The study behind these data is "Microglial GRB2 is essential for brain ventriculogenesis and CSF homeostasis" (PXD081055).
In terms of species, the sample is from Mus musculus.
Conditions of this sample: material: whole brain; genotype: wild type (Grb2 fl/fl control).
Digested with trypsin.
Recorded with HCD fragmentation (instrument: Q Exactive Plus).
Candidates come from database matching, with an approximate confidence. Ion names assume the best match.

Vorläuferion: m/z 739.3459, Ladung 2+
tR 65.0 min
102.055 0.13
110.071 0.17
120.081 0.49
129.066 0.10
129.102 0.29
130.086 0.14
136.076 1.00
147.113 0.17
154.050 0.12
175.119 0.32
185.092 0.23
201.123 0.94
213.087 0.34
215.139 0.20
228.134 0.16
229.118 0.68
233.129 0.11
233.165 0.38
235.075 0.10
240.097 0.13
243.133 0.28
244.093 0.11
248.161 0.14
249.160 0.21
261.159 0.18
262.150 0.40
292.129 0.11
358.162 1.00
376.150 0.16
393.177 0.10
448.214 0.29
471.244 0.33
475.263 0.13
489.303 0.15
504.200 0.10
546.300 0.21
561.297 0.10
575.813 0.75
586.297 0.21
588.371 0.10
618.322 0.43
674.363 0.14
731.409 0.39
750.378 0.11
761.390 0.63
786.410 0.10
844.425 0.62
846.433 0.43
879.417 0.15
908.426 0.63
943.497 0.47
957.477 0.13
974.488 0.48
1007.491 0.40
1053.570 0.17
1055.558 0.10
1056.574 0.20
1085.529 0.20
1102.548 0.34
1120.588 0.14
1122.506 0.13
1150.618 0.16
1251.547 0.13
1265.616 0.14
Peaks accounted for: y1 175.119, y2 262.150, y4 448.214, y5 561.297, y6 618.322, y7 731.409, y8 846.433, y9 974.488, y10 1102.548, y11 1265.616, b2 213.087, b3 376.150, y10-NH3 1085.529, a2 185.092, int(GIG) 228.134, imm E 102.055, imm Y 136.076
Peptide: DPYQQDLGIGESR - 90%
PTMs: none
Error: -4.9 ppm
Matched intensity: 31%
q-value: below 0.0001
Protein: Bone morphogenetic protein receptor type-2 (Bmpr2, O35607)
Taxon: Mus musculus
Neutral mass: 1476.677 Da
Another precursor seems to contribute: DIELVM(ox)SQANVSR, charge 2, m/z 739.37; its peaks: b2 229.118, b3 358.162, b4 471.244, y4 475.263, y5 546.300, y7 761.390, y8 908.426, y9 1007.491